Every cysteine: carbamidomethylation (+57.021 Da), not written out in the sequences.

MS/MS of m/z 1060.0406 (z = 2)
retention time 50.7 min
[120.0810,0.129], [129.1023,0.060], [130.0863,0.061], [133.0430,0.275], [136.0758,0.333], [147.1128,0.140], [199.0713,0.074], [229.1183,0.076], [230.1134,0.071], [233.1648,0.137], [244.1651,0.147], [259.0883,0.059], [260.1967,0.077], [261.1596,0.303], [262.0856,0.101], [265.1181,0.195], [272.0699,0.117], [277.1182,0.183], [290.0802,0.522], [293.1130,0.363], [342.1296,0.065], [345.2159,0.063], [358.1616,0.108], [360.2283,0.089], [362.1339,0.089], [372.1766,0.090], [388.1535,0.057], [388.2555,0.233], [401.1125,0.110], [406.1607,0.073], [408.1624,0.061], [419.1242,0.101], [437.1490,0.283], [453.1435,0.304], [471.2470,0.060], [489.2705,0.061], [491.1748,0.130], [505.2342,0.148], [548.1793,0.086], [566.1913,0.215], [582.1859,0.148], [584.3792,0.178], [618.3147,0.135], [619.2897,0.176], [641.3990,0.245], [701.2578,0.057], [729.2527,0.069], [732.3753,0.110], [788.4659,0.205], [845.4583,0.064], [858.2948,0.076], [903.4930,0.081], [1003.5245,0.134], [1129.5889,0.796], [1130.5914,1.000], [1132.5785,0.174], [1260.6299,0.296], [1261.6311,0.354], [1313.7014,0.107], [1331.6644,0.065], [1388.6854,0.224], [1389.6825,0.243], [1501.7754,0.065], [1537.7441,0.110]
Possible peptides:
1. IFVEELGAQESALLNCTPK, 99%
Mass error: -0.0 ppm | Cleavages seen: 15 of 18 | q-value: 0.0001 | Measured neutral mass: 2118.067 Da
Ion assignments:
m/z 147.11: y1
m/z 244.17: y2
m/z 345.22: y3
m/z 619.29: y5
m/z 732.38: y6
m/z 845.46: y7
m/z 1003.52: y9
m/z 1132.58: y10
m/z 1260.63: y11
m/z 1331.66: y12
m/z 1388.69: y13
m/z 1501.78: y14
m/z 261.16: b2
m/z 360.23: b3
m/z 489.27: b4
m/z 618.31: b5
m/z 129.10: y1-H2O
m/z 130.09: y1-NH3
m/z 233.16: a2
m/z 358.16: internal VEE
m/z 372.18: internal EEL
m/z 471.25: internal VEEL
m/z 120.08: imm F
m/z 133.04: imm C(cam)
m/z 1261.63: y11 M+1
Likely interfering peptide: YECEFEMPEDFGPVGAIK [z=2] - y2 260.20, b2 293.11, y4 388.26, b3 453.14, b4 582.19, y6 584.38, y7 641.40, b5 729.25, y8 788.47, b6 858.29, y9 903.49, y11 1129.59, y13 1389.68

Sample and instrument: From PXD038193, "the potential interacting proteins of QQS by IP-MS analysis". Taxonomy: Arabidopsis thaliana. Sample details: material: anthers; time: flower stage 12-15; genotype: QQS overexpression (35S:QQS-GFP); extract: anti-GFP immunoprecipitation. Proteins were subjected to digestion with trypsin. Instrument: LTQ; fragmentation: HCD.